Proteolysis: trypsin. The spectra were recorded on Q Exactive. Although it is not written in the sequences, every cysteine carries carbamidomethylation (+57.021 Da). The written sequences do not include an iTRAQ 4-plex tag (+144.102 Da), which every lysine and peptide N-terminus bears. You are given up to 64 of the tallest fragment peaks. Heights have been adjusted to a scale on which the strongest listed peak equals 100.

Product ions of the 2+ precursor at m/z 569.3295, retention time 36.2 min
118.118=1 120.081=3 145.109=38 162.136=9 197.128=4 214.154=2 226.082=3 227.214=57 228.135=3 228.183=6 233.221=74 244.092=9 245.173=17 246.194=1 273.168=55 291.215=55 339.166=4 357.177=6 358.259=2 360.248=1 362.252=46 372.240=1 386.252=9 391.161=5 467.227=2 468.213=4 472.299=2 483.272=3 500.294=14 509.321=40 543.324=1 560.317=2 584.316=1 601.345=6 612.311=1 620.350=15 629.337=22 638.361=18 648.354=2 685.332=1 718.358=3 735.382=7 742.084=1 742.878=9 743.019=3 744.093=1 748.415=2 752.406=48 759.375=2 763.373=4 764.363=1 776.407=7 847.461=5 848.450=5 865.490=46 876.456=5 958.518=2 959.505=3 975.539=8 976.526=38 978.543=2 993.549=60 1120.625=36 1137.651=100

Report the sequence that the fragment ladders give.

For the precursor at m/z 569.3295 in charge state 2+, the neutral mass is 1136.644 Da.

y ladder, starting at 19.018 for water plus a proton, read from the C-terminus:
y1 291.215: +272.197 = K(+144.10)
y2 362.252: +71.037 = A
y3 509.321: +147.069 = F
y4 638.361: +129.040 = E
y5 752.406: +114.045 = N
y6 865.490: +113.084 = L/I
Step from the last y ion to MH+: 272.16 = Q with the terminal +144.10

b series, N-terminal residue first, counted from a proton (1.007):
b1 273.168: +272.161 = Q with the terminal +144.10
b2 386.252: +113.084 = L/I
b3 500.294: +114.042 = N
b4 629.337: +129.043 = E
b5 776.407: +147.070 = F
Gap between the last b ion and the whole peptide (MH+, less water): 343.23 = a gap, perhaps A + K(+144.10)

Match: QINEFAK, calculated mass 1136.643 Da. The steps do not tell L from I, so the letters chosen there are not shown by the ladders.

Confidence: secure
Annotation:
y1: 291.215
y2: 362.252
y3: 509.321
y4: 638.361
y5: 752.406
y6: 865.490
b1: 273.168
b2: 386.252
b3: 500.294
b4: 629.337
b5: 776.407
y4-H2O: 620.350
y5-NH3: 735.382
b3-NH3: 483.272
b4-NH3: 612.311
b5-NH3: 759.375
a1: 245.173
a2: 358.259
a3: 472.299
a4: 601.345
a5: 748.415
precursor: 1137.651
internal-NE-H2O: 226.082
internal-IN: 228.135
internal-NE: 244.092
internal-INE-H2O: 339.166
internal-INE: 357.177
internal-NEF: 391.161
imm(F): 120.081
whole tag: 145.109